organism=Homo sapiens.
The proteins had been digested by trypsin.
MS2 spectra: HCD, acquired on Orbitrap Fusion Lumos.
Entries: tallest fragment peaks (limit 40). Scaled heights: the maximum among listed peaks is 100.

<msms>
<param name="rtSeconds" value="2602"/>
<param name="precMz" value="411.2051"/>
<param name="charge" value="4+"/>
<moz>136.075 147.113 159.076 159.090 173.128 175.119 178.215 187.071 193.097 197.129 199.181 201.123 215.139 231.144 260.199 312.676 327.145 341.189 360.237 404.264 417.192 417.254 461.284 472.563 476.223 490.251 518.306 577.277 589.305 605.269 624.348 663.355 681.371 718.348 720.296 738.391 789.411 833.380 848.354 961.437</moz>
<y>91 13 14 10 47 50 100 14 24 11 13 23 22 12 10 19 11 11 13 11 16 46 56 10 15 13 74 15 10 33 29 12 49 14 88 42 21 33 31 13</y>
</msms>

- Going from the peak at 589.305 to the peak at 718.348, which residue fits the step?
  The difference is 129.043, which corresponds to glutamate (E), residue mass 129.043.

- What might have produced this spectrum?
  {"IDRFGEDAGYTK[GG]R": "99%"}

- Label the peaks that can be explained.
  immonium Y 136.08 | GE-CO internal 159.08 | y1 175.12 | GE internal 187.07 | a2 201.12 | y4²⁺ 341.19 | b7²⁺ 417.19 | y2 417.25 | DRFG internal 476.22 | y3 518.31 | b5 589.31 | y4-H2O 663.36 | y4 681.37 | b6 718.35 | y5 738.39 | b7 833.38 | b9 961.44